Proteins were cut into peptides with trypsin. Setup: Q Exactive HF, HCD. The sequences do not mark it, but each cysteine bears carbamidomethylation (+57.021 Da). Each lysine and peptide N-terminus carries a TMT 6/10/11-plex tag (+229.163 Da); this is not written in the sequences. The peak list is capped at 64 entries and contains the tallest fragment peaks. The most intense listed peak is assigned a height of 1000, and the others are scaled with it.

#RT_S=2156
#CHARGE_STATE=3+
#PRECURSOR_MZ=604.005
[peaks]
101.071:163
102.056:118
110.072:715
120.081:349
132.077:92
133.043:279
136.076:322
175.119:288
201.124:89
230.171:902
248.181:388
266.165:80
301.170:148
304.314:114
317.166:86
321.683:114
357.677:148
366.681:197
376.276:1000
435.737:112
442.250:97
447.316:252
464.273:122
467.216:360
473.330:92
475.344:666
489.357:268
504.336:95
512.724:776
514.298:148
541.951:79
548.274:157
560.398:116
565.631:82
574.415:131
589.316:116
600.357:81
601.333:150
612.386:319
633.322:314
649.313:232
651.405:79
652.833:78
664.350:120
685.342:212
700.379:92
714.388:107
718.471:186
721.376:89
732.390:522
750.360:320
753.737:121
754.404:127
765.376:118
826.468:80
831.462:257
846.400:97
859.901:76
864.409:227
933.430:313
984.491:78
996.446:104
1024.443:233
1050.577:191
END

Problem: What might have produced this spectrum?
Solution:
1) SNMAVVTCGSVVK - 0.99

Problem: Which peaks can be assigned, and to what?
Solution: 133.043 = imm C(cam), 230.171 = whole tag, 376.276 = y1, 475.344 = y2, 574.415 = y3, 633.322 = b4, 714.388 = b5-H2O, 718.471 = y5, 732.390 = b5, 831.462 = b6

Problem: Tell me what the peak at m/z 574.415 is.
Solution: m/z 574.415 corresponds to y3, i.e. the last 3 residues (VVK), charge 1+.

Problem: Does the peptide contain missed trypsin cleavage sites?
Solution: None present.

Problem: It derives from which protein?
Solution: Stromal cell derived factor 2 (Sdf2, D4A4H5), residues 27 to 39.

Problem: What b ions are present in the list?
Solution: b4, b5 and b6.